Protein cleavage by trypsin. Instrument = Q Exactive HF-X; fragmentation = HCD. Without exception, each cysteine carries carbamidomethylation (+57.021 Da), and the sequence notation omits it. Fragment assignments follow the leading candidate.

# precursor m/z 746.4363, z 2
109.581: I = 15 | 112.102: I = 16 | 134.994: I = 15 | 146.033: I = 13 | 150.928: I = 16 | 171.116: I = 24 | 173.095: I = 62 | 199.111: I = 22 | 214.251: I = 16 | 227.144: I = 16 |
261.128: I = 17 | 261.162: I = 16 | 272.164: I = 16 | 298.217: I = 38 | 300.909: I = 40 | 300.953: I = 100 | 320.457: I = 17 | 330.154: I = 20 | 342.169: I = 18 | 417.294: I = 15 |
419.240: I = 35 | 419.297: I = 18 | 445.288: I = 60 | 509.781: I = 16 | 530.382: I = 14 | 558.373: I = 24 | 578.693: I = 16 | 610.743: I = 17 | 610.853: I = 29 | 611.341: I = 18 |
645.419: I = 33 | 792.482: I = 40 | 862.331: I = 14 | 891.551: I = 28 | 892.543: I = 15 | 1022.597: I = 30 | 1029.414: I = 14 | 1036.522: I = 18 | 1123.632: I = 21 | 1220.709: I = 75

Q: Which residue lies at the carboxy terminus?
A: Arginine, written R.

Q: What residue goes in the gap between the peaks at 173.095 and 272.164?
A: It works out to 99.069, which fits valine (V) (residue mass 99.068).

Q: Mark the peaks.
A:
y5: 645.42
y6: 792.48
y7: 891.55
y8: 1022.60
y9: 1123.63
y10: 1220.71
y10++: 610.85
b2: 173.10
b3: 272.16
internal PTM: 330.15

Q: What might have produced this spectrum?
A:
1. TAVPTMVFPFILR	99%

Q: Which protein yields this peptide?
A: Putative quinone oxidoreductase (yhfP, A0A2X0QH43, Brochothrix thermosphacta), residues 252 to 264 (shared; other genes: 1).

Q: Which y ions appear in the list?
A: y5, y6, y7, y8, y9 and y10.

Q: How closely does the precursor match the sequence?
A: Computed m/z 746.4232, giving +17.5 ppm error.